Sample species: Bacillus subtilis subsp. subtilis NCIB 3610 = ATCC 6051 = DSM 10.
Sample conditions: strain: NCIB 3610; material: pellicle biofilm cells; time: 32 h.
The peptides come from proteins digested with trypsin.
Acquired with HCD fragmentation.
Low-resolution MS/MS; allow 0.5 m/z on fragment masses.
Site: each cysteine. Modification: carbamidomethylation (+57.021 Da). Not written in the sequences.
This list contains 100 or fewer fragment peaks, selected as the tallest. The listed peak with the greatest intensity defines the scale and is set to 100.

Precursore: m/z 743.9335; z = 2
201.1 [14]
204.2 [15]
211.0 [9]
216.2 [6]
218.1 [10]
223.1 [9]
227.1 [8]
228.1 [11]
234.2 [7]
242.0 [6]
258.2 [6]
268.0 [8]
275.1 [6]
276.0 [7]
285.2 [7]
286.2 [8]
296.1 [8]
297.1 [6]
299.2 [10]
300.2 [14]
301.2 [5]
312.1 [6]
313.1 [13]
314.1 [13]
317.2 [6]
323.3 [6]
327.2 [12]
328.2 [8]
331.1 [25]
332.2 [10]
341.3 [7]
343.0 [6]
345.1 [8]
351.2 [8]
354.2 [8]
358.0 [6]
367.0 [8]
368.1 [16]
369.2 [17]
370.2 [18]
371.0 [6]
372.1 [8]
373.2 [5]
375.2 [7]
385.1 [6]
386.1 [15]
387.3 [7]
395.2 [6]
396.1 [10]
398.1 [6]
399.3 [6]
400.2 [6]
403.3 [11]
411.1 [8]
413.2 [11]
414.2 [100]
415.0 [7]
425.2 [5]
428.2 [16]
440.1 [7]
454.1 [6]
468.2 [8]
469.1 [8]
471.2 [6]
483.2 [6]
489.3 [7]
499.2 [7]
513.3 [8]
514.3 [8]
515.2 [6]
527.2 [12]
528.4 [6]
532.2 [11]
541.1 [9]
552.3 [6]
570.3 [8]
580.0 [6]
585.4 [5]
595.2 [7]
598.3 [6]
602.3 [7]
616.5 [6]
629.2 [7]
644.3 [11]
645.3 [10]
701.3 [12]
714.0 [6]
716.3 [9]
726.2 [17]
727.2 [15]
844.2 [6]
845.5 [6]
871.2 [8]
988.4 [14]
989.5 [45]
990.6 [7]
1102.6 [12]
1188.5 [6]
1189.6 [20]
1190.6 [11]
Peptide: GQISLGSTVIQAGKK, 0.99
Modified residues: none
Molecular formula: C64H115N19O21
Calculated mass: 1485.8515 Da
Precursor error: +0.6 ppm
Cleavages seen: 6 of 14
Protein match: Energy-coupling factor transporter ATP-binding protein EcfA2 (ecfAB, P70970)
Location: 49-63
Residues the ladder does not order: G1-I3, G6-V9, I10-Q11, A12-G13
Fragment assignments:
- 258.2: y2-NH3
- 275.1: y2
- 299.2: b3
- 314.1: y3-H2O
- 368.1: b4-H2O
- 369.2: b4-NH3
- 385.1: y4-H2O
- 386.1: b4
- 403.3: y4
- 414.2: y8-H2O^2+
- 471.2: a5
- 499.2: b5
- 513.3: y5-H2O
- 644.3: y6
- 988.4: y10
- 1188.5: y12